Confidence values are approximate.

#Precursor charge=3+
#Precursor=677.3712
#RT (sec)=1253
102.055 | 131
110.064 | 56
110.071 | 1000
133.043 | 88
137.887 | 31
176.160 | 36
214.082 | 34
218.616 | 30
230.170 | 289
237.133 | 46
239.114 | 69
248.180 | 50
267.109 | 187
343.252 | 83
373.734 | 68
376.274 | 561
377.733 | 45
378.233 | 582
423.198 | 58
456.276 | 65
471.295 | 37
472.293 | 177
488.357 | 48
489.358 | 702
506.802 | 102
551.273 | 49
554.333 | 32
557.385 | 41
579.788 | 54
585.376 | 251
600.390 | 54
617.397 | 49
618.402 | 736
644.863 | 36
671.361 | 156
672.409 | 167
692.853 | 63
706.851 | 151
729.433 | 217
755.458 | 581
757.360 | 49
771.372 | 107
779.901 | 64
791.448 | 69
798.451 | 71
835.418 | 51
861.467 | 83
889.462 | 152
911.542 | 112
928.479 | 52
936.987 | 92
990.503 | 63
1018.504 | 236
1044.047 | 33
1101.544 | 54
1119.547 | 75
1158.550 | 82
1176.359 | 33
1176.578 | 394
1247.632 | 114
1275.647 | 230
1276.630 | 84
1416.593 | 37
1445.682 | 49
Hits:
1) (tmt)-LEISGC(cam)ETGVHEIK(tmt) - 0.99
Theoretical neutral mass: 2029.0920 Da; Explained intensity: 85%; Backbone bonds with an ion: 13 of 13; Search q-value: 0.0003; Taxon: Gallus gallus
Peak identities: 102.055 (E immonium), 110.071 (H immonium), 133.043 (C(cam) immonium), 230.170 (intact tag), 237.133 (VH internal), 239.114 (HE-CO internal), 267.109 (HE internal), 343.252 (b1), 376.274 (y1), 378.233 (y4²⁺), 423.198 (GVHE internal), 456.276 (y6²⁺), 472.293 (b2), 489.358 (y2), 506.802 (y7²⁺), 557.385 (a3), 585.376 (b3), 600.390 (y3-H2O), 618.402 (y3), 671.361 (p-H2O³⁺), 672.409 (b4), 706.851 (b11²⁺), 729.433 (b5), 755.458 (y4), 771.372 (b12²⁺), 779.901 (y12²⁺), 835.418 (y13-H2O²⁺), 861.467 (a6), 889.462 (b6), 911.542 (y6), 990.503 (a7), 1018.504 (b7), 1101.544 (b8-H2O), 1119.547 (b8), 1158.550 (b9-H2O), 1176.578 (b9), 1275.647 (b10)

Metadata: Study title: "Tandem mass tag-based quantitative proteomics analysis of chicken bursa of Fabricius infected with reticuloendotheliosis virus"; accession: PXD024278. The sample was sourced from Gallus gallus. The sample: strain: specific-pathogen-free chicken; material: bursa of Fabricius; fraction: 8. The proteins were cleaved with trypsin. The fragmentation method was HCD, and the measurements were made on Q Exactive Plus.